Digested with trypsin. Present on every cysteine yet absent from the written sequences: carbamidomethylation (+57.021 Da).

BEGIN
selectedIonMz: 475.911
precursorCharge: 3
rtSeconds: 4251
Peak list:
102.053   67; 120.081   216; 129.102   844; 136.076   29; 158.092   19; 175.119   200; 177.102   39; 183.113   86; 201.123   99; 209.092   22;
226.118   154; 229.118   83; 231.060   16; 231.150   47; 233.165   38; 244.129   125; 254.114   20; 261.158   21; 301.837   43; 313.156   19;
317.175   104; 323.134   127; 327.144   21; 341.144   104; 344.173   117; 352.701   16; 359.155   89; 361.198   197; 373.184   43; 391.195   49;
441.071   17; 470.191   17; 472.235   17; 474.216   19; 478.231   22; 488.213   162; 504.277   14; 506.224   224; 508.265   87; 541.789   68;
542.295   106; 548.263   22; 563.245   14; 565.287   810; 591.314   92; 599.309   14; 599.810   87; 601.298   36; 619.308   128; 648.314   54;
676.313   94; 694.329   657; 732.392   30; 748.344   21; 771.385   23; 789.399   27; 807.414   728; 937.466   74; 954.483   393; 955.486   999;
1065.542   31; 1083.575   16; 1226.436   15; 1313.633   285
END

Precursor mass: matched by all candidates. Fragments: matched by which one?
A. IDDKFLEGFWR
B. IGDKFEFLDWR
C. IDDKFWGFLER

Chosen: A (IDDKFLEGFWR). Matched b and y fragment ions: 13 for A, 3 for B and 8 for C.

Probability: 0.99
Fragment assignments: {"Imm-E": 102.053, "Imm-F": 120.081, "y1-NH3": 158.092, "y1": 175.119, "a2": 201.123, "b2": 229.118, "int DD": 231.060, "int FL-CO": 233.165, "int DK": 244.129, "int FL": 261.158, "y2-NH3": 344.173, "int DDK": 359.155, "y2": 361.198, "int DKF": 391.195, "b4": 472.235, "int DDKF": 506.224, "y3": 508.265, "y8 2+": 541.789, "y4-NH3": 548.263, "y4": 565.287, "a5": 591.314, "y9 2+": 599.309, "b5-H2O": 601.298, "b5": 619.308, "y5-H2O": 676.313, "y5": 694.329, "b6": 732.392, "y6-H2O": 789.399, "y6": 807.414, "y7": 954.483}